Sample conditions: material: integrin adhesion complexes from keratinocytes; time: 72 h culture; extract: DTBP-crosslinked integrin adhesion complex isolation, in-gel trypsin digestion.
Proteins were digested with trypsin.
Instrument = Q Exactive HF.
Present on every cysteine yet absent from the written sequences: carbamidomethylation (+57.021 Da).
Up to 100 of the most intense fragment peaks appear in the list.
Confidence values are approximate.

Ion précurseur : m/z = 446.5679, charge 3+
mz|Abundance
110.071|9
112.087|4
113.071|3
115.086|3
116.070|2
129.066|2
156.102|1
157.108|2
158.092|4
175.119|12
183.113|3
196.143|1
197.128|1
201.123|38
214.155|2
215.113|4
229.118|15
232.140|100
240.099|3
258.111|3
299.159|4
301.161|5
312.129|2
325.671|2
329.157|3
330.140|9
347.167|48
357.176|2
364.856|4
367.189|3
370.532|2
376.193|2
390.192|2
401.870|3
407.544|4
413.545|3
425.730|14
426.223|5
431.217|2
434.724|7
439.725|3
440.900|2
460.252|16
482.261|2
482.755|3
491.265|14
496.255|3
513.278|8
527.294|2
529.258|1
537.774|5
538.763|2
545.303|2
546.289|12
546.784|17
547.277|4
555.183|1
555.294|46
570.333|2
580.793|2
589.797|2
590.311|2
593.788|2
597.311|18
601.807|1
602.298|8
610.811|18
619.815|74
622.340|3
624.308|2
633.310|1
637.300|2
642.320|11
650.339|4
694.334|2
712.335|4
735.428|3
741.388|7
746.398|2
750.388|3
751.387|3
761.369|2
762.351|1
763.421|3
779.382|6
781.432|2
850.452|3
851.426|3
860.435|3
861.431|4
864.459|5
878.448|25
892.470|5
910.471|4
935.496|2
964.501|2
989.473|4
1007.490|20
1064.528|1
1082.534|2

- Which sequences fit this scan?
  VEQIRDHIN[+0.9840]GR (high, 99%)

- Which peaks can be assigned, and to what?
  m/z 175.119: y1
m/z 232.140: y2
m/z 347.167: y3
m/z 460.252: y4
m/z 597.311: y5
m/z 299.159: y5++
m/z 712.335: y6
m/z 434.724: y7++
m/z 491.265: y8++
m/z 555.294: y9++
m/z 370.532: y9+++
m/z 619.815: y10++
m/z 413.545: y10+++
m/z 229.118: b2
m/z 357.176: b3
m/z 741.388: b6
m/z 878.448: b7
m/z 439.725: b7++
m/z 157.108: y1-H2O
m/z 158.092: y1-NH3
m/z 215.113: y2-NH3
m/z 329.157: y3-H2O
m/z 330.140: y3-NH3
m/z 964.501: y8-NH3
m/z 482.261: y8-H2O++
m/z 482.755: y8-NH3++
m/z 546.289: y9-H2O++
m/z 546.784: y9-NH3++
m/z 610.811: y10-H2O++
m/z 860.435: b7-H2O
m/z 431.217: b7-NH3++
m/z 201.123: a2
m/z 850.452: a7
m/z 240.099: EQ-H2O internal
m/z 258.111: EQ internal
m/z 513.278: QIRD internal
m/z 527.294: EQIR internal
m/z 110.071: imm. H
m/z 112.087: imm. R-NH3